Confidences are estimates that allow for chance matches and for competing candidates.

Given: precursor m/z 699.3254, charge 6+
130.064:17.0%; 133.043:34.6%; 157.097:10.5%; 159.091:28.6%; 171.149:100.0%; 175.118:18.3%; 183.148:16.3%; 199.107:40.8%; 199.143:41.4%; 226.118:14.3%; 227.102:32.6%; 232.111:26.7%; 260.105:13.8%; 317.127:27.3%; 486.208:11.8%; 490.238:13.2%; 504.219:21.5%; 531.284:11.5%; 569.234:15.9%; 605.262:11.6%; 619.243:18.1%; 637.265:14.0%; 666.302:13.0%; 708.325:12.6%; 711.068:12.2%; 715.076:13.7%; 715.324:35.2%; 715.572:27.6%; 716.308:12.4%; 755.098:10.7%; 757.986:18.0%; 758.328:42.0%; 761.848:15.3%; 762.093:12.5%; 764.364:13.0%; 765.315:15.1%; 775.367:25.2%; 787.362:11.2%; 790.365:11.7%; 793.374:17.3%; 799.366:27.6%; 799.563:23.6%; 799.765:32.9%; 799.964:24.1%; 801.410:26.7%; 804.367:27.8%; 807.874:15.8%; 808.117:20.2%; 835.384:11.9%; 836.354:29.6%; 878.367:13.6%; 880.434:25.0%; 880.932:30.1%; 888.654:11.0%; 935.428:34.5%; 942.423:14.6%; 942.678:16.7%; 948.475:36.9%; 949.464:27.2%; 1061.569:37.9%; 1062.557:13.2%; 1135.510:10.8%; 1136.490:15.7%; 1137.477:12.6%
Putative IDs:
  VVPESQC(+57.02)QMETKPLAIHPC(+57.02)GDKN(+0.98)C(+57.02)PAHWLAQDWER via the M+2 peak (confidence 0.25)
  VVPESQC(+57.02)QMETKPLAIHPC(+57.02)GDKNC(+57.02)PAHWLAQDWER via the M+3 peak (confidence 0.25)
  anything else (confidence 0.50)
A deamidated peptide is hard to tell from a heavier isotope of the unmodified one.
Identified fragments, assuming the first: 133.043 = immonium C(cam); 159.091 = immonium W; 171.149 = a(2); 175.118 = y(1); 199.143 = b(2); 490.238 = y(3); 605.262 = y(4); 715.324 = y(5)-H2O; 716.308 = y(5)-NH3; 793.374 = b(21)^3; 804.367 = y(6)

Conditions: Protease used: trypsin. The mass spectrometer used was Q Exactive, with HCD as the fragmentation method.